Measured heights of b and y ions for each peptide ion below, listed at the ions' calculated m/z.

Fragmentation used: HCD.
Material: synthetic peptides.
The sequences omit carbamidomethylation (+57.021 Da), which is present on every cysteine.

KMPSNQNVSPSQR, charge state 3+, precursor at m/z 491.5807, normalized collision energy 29
• 175.1190 — 11 = y1
• 244.1348 — 17 = y4²⁺
• 260.1427 — 14 = b2
• 279.6389 — 2 = b5²⁺
• 287.6508 — 10 = y5²⁺
• 343.6682 — 3 = b6²⁺
• 390.2096 — 10 = y3
• 400.6896 — 8 = b7²⁺
• 444.2275 — 3 = b4
• 450.2238 — 12 = b8²⁺
• 487.2623 — 88 = y4
• 558.2704 — 3 = b5
• 574.2944 — 100 = y5
• 607.2996 — 11 = y11²⁺
• 673.3628 — 16 = y6
• 686.3290 — 16 = b6
• 787.4057 — 7 = y7
• 800.3719 — 25 = b7
• 899.4404 — 3 = b8

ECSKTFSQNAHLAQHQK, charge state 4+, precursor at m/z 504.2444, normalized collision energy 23
• 147.1128 — 5 = y1
• 290.0805 — 4 = b2
• 362.7086 — 3 = y6²⁺
• 421.2180 — 19 = y11³⁺
• 431.2381 — 6 = y7²⁺
• 466.7567 — 5 = y8²⁺
• 470.2408 — 5 = y12³⁺
• 503.9234 — 100 = y13³⁺
• 523.7781 — 30 = y9²⁺
• 546.6218 — 13 = y14³⁺
• 575.6324 — 57 = y15³⁺
• 587.8074 — 24 = y10²⁺
• 611.3260 — 5 = y5
• 628.9760 — 14 = y16³⁺
• 631.3234 — 79 = y11²⁺
• 645.7802 — 3 = b11²⁺
• 704.8577 — 9 = y12²⁺
• 755.3815 — 7 = y13²⁺
• 801.8701 — 2 = b14²⁺

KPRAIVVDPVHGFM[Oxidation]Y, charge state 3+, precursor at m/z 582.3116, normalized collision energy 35
• 182.0812 — 100 = y1
• 226.1550 — 2 = b2
• 227.1503 — 4 = b4²⁺
• 283.6923 — 36 = b5²⁺
• 329.1166 — 22 = y2
• 333.2265 — 87 = b6²⁺
• 382.2561 — 6 = b3
• 382.7607 — 32 = b7²⁺
• 433.6969 — 9 = y7²⁺
• 440.2742 — 52 = b8²⁺
• 453.2932 — 6 = b4
• 476.1850 — 3 = y3
• 488.8005 — 11 = b9²⁺
• 533.2064 — 2 = y4
• 566.3773 — 40 = b5
• 606.8642 — 10 = b11²⁺
• 635.3749 — 28 = b12²⁺
• 665.4457 — 69 = b6
• 670.2654 — 25 = y5
• 708.9092 — 14 = b13²⁺
• 764.5141 — 13 = b7
• 769.3338 — 2 = y6
• 782.4269 — 9 = b14²⁺
• 808.9163 — 4 = y14²⁺
• 866.3865 — 28 = y7
• 879.5411 — 51 = b8
• 976.5938 — 1 = b9
• 981.4135 — 12 = y8
• 1075.6622 — 14 = b10
• 1080.4819 — 4 = y9
• 1212.7212 — 1 = b11

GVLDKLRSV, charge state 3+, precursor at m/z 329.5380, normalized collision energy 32
• 118.0863 — 3 = y1
• 157.0972 — 13 = b2
• 205.1183 — 4 = y2
• 301.7029 — 18 = y5²⁺
• 359.2163 — 23 = y6²⁺
• 361.2194 — 24 = y3
• 415.7584 — 9 = y7²⁺
• 474.3035 — 98 = y4
• 602.3984 — 82 = y5
• 717.4254 — 100 = y6

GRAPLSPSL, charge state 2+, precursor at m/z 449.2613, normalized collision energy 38
• 132.1019 — 23 = y1
• 191.6135 — 2 = b4²⁺
• 214.1299 — 23 = b2
• 219.1339 — 25 = y2
• 248.1555 — 1 = b5²⁺
• 285.1670 — 28 = b3
• 291.6715 — 5 = b6²⁺
• 316.1867 — 38 = y3
• 340.1979 — 4 = b7²⁺
• 382.2197 — 6 = b4
• 383.7140 — 1 = b8²⁺
• 403.2187 — 3 = y4
• 495.3038 — 37 = b5
• 582.3358 — 100 = b6
• 679.3886 — 2 = b7
• 766.4206 — 10 = b8

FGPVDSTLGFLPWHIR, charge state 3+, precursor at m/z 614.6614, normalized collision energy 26
• 175.1190 — 3 = y1
• 205.0972 — 12 = b2
• 213.1346 — 1 = y3²⁺
• 288.2030 — 3 = y2
• 302.1499 — 4 = b3
• 306.1743 — 1 = y4²⁺
• 354.7007 — 51 = y5²⁺
• 401.2183 — 4 = b4
• 411.2427 — 9 = y6²⁺
• 425.2619 — 6 = y3
• 484.7769 — 3 = y7²⁺
• 513.2876 — 10 = y8²⁺
• 516.2453 — 5 = b5
• 569.8297 — 6 = y9²⁺
• 603.2773 — 2 = b6
• 611.3412 — 6 = y4
• 620.3535 — 6 = y10²⁺
• 663.8695 — 15 = y11²⁺
• 704.3250 — 2 = b7
• 708.3940 — 100 = y5
• 721.3830 — 56 = y12²⁺
• 770.9172 — 20 = y13²⁺
• 817.4091 — 13 = b8
• 819.4435 — 40 = y14²⁺
• 821.4781 — 8 = y6
• 847.9543 — 39 = y15²⁺
• 874.4305 — 13 = b9
• 968.5465 — 5 = y7
• 1021.4989 — 12 = b10
• 1025.5680 — 14 = y8
• 1134.5830 — 3 = b11
• 1138.6520 — 3 = y9
• 1239.6997 — 1 = y10

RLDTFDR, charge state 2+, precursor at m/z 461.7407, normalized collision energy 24
• 175.1190 — 100 = y1
• 270.1924 — 6 = b2
• 290.1459 — 1 = y2
• 385.2194 — 57 = b3
• 437.2143 — 2 = y3
• 486.2671 — 8 = b4
• 538.2620 — 57 = y4
• 633.3355 — 13 = b5
• 653.2889 — 10 = y5
• 748.3624 — 94 = b6
• 766.3730 — 20 = y6

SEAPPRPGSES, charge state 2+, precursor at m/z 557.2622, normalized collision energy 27
• 106.0499 — 1 = y1
• 217.0819 — 42 = b2
• 235.0925 — 1 = y2
• 288.1190 — 19 = b3
• 365.1799 — 1 = y7²⁺
• 385.1718 — 2 = b4
• 396.7036 — 2 = b8²⁺
• 413.7063 — 100 = y8²⁺
• 440.2196 — 1 = b9²⁺
• 449.2249 — 26 = y9²⁺
• 476.1987 — 5 = y5
• 482.2245 — 1 = b5
• 504.7409 — 2 = b10²⁺
• 513.7462 — 1 = y10²⁺
• 632.2998 — 1 = y6
• 638.3256 — 4 = b6
• 729.3526 — 24 = y7
• 792.3999 — 2 = b8
• 826.4053 — 53 = y8
• 879.4319 — 2 = b9
• 897.4424 — 24 = y9
• 1008.4745 — 1 = b10
• 1026.4851 — 1 = y10

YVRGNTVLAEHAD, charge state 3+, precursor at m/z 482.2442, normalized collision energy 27
• 134.0448 — 17 = y1
• 328.1559 — 12 = y6²⁺
• 342.1408 — 26 = y3
• 346.1797 — 12 = b6²⁺
• 471.1834 — 13 = y4
• 476.2616 — 6 = b4
• 542.2205 — 42 = y5
• 590.3045 — 12 = b5
• 655.3046 — 100 = y6
• 691.3522 — 79 = b6
• 790.4206 — 24 = b7

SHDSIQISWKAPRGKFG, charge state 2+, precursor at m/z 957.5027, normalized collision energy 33
• 225.0982 — 77 = b2
• 340.1252 — 50 = b3
• 427.1572 — 40 = b4
• 540.2413 — 23 = b5
• 661.3780 — 46 = y6
• 668.2998 — 40 = b6
• 732.4152 — 56 = y7
• 781.3839 — 18 = b7
• 860.5101 — 27 = y8
• 1046.5894 — 37 = y9
• 1133.6215 — 100 = y10
• 1246.7054 — 50 = y11
• 1374.7640 — 63 = y12
• 1574.8801 — 35 = y14
• 1689.9071 — 26 = y15

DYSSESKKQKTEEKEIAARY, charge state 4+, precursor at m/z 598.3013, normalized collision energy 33
• 182.0812 — 9 = y1
• 279.0975 — 16 = b2
• 297.1739 — 1 = y5²⁺
• 338.1823 — 1 = y2
• 366.1296 — 4 = b3
• 409.2194 — 7 = y3
• 425.7427 — 4 = y7²⁺
• 480.2565 — 29 = y4
• 490.2640 — 4 = y8²⁺
• 554.7853 — 1 = y9²⁺
• 574.6563 — 1 = y14³⁺
• 591.2935 — 2 = b10²⁺
• 593.3406 — 24 = y5
• 603.6670 — 9 = y15³⁺
• 605.3091 — 7 = y10²⁺
• 646.6812 — 5 = y16³⁺
• 669.3566 — 6 = y11²⁺
• 675.6919 — 27 = y17³⁺
• 704.7026 — 100 = y18³⁺
• 706.3386 — 1 = b12²⁺
• 722.3832 — 24 = y6
• 733.3859 — 5 = y12²⁺
• 759.0570 — 3 = y19³⁺
• 797.4334 — 11 = y13²⁺
• 834.9074 — 2 = b14²⁺
• 850.4781 — 5 = y7
• 861.4809 — 2 = y14²⁺
• 904.9969 — 4 = y15²⁺
• 969.5182 — 2 = y16²⁺
• 979.5208 — 4 = y8
• 1209.6110 — 2 = y10

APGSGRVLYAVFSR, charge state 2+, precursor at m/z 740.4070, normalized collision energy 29
• 169.0972 — 13 = b2
• 175.1190 — 100 = y1
• 226.1186 — 14 = b3
• 262.1510 — 17 = y2
• 409.2194 — 29 = y3
• 451.2481 — 13 = b9²⁺
• 486.7667 — 33 = b10²⁺
• 508.2878 — 9 = y4
• 526.2732 — 32 = b6
• 536.3009 — 31 = b11²⁺
• 579.3250 — 20 = y5
• 584.3353 — 17 = y10²⁺
• 609.8351 — 11 = b12²⁺
• 625.3416 — 8 = b7
• 627.8513 — 14 = y11²⁺
• 656.3621 — 29 = y12²⁺
• 704.8884 — 23 = y13²⁺
• 738.4257 — 13 = b8
• 742.3882 — 44 = y6
• 855.4723 — 40 = y7
• 901.4890 — 22 = b9
• 954.5407 — 49 = y8
• 972.5261 — 39 = b10
• 1071.5946 — 77 = b11
• 1218.6630 — 21 = b12
• 1305.6949 — 32 = b13

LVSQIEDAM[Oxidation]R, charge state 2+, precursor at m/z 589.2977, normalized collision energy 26
• 175.1190 — 2 = y1
• 213.1598 — 43 = b2
• 300.1918 — 7 = b3
• 322.1544 — 2 = y2
• 375.6762 — 1 = y6²⁺
• 393.1915 — 7 = y3
• 428.2504 — 10 = b4
• 439.7055 — 4 = y7²⁺
• 483.2215 — 29 = y8²⁺
• 508.2184 — 13 = y4
• 532.7557 — 5 = y9²⁺
• 541.3344 — 7 = b5
• 637.2610 — 53 = y5
• 670.3770 — 1 = b6
• 750.3451 — 51 = y6
• 785.4039 — 1 = b7
• 856.4411 — 1 = b8
• 878.4036 — 11 = y7
• 965.4357 — 100 = y8
• 1003.4765 — 1 = b9
• 1064.5040 — 5 = y9